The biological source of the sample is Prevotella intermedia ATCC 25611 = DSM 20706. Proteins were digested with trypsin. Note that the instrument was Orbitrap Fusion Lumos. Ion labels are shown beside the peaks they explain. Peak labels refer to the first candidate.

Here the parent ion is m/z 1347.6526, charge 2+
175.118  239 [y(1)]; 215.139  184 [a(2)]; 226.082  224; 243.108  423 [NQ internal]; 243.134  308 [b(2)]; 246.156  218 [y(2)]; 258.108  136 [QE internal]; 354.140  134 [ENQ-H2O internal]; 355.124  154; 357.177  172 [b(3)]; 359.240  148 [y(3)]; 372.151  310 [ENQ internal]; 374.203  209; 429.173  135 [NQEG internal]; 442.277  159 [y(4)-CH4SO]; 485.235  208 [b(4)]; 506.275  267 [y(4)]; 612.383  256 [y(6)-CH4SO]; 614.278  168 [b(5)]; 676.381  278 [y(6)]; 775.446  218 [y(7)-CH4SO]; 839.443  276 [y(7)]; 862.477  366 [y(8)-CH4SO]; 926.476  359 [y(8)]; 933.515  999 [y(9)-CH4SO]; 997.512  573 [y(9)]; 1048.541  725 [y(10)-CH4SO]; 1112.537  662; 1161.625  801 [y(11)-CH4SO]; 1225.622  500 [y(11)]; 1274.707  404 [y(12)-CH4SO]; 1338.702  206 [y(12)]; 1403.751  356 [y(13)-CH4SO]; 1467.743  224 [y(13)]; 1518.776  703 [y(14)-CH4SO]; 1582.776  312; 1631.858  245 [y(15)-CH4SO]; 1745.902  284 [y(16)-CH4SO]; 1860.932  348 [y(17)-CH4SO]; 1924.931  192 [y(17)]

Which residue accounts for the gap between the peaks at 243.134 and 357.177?
Here the gap is 114.043, a match for asparagine (N) with its residue mass of 114.043.

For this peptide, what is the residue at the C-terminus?
R, that is, arginine.

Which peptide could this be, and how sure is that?
IENQEGVDNIDEIIDASYGIM(ox)IAR - 99%